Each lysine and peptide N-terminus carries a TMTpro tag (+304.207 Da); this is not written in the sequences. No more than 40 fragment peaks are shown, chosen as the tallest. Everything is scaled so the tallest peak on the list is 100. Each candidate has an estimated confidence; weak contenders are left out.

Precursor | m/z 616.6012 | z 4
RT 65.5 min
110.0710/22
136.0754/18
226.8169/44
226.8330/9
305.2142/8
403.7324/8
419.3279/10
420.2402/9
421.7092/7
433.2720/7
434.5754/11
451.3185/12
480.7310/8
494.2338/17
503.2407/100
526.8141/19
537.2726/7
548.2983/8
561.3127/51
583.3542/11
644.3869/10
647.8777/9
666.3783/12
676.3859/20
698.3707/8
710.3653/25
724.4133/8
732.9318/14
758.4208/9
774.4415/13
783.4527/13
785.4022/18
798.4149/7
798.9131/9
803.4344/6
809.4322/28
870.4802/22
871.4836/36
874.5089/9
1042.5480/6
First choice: EGEKIEGLTLSHPAFAR [0.99]
Molecular formula: C98[13C]14H181N25[15N]4O32
Theoretical neutral mass: 2462.3779 Da
Error: -0.9 ppm
Cleavages seen: 9 of 16
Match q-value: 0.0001
Protein: Putative amidohydrolase (Bd0943, Q6MPB5)
Observed mass: 2462.376 Da
Order not shown by the fragments: E1-K4, P13-R17
Fragment matches:
561.3127: y5
110.0710: Imm-H
676.3859: b7²⁺
526.8141: b4²⁺
785.4022: y7
732.9318: b8²⁺
783.4527: b9²⁺
774.4415: b9-H2O²⁺
583.3542: b5²⁺
874.5089: b11-H2O²⁺
647.8777: b6²⁺
548.2983: y10-NH3²⁺
305.2142: tag ion
698.3707: y6
724.4133: b8-NH3²⁺

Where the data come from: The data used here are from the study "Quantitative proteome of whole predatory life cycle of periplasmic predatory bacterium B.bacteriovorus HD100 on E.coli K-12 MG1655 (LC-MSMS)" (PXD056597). The biological source of the sample is Bdellovibrio bacteriovorus HD100. Conditions of this sample: strain: HD100 and K-12 MG1655; material: cell pellet; genotype: wild type; medium: Ca/HEPES buffer. Protease for the digest: trypsin. Mass spectrometer: Orbitrap Fusion Lumos.